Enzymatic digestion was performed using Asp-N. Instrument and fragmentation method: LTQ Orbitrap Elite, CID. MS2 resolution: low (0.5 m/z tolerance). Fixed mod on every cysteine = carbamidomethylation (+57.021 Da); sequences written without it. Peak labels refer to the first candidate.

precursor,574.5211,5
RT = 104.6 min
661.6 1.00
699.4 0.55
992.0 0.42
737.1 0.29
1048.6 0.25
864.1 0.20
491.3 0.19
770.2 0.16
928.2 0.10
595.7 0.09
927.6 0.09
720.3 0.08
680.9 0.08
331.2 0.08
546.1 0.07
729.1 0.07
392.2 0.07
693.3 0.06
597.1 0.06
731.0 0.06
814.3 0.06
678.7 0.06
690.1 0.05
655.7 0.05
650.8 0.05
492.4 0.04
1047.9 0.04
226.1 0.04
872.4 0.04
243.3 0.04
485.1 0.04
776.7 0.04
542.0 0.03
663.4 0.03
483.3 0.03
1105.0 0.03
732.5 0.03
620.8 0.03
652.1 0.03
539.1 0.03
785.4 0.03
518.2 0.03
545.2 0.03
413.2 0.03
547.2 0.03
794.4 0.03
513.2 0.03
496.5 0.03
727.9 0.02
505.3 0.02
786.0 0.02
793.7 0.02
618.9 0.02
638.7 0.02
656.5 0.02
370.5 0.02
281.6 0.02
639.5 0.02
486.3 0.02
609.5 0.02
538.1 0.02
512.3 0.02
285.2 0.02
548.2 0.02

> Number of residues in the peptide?
Length: 26 residues.

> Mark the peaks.
392.2 (y3) | 491.3 (y4) | 729.1 (b13++) | 927.6 (b17++) | 992.0 (b18++) | 699.4 (b19+++) | 737.1 (b20+++) | 770.2 (b21+++) | 661.6 (y6 or b18+++) | 492.4 (y4 isotope)

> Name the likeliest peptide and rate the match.
DGQTREHALLAYTLGVKQLIVAVNKM
Est. probability: 0.99

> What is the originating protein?
Elongation factor 1-alpha-A (tef101, P0CT53), residues 130 to 155; the same sequence is also encoded elsewhere (other genes: 1).

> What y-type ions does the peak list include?
y3 and y4.

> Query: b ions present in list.
b13, b17, b18, b19, b20 and b21.